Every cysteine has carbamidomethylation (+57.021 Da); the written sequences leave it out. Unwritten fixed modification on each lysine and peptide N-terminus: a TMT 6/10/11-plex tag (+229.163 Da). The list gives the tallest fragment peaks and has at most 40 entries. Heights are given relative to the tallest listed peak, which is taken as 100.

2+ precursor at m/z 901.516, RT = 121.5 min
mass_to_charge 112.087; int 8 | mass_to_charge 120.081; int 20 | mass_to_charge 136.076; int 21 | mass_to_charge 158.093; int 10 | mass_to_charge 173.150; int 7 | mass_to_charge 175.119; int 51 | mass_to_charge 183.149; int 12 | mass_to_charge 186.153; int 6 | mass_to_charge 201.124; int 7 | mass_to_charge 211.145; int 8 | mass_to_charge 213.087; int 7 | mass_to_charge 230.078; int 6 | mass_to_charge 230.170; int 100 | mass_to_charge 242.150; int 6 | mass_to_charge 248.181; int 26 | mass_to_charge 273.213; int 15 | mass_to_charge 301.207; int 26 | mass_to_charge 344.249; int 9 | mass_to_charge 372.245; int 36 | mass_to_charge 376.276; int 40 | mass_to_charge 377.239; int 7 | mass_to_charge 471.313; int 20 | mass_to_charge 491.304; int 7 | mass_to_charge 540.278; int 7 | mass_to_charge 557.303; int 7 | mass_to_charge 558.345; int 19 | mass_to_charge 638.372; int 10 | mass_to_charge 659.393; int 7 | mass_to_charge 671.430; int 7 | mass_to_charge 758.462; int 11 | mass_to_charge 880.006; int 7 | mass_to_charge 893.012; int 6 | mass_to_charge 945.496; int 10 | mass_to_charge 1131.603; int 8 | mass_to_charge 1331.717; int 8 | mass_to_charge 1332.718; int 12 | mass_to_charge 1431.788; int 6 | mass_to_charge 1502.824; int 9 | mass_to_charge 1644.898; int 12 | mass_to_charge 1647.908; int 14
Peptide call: AAVSLSVSTVTPLGDR
Chance of being right: 99%
Modified residues: only the fixed ones
Elemental formula: C75[13C]4H137N20[15N]O26
Calculated mass: 1801.0148 Da
Explained intensity: 64%
Backbone bonds with an ion: 9 of 15
From protein: Co-chaperonin GroES (groES, P22880)
Organism: Synechococcus elongatus
Precursor neutral mass: 1801.017 Da
Order not fixed by the main ion series: S8-T11, P12-D15
Interpreted peaks: R-NH3 immonium 112.087, y1-NH3 158.093, y1 175.119, int(PL-CO) 183.149, int(SL) 201.124, int(PL) 211.145, whole tag 230.170, a1 273.213, b1 301.207, a2 344.249, b2 372.245, b3 471.313, y5-NH3 540.278, y5 557.303, b4 558.345, b5 671.430, b6 758.462, y9 945.496, y11 1131.603, y13 1331.717, y13 iso1 1332.718

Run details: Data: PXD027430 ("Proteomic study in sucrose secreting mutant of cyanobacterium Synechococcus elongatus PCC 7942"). The sample analysed here came from Synechococcus elongatus PCC 7942 = FACHB-805. Recorded for this sample: strain: PCC 7942. Digestion enzyme: trypsin. Analysis was carried out on Q Exactive HF.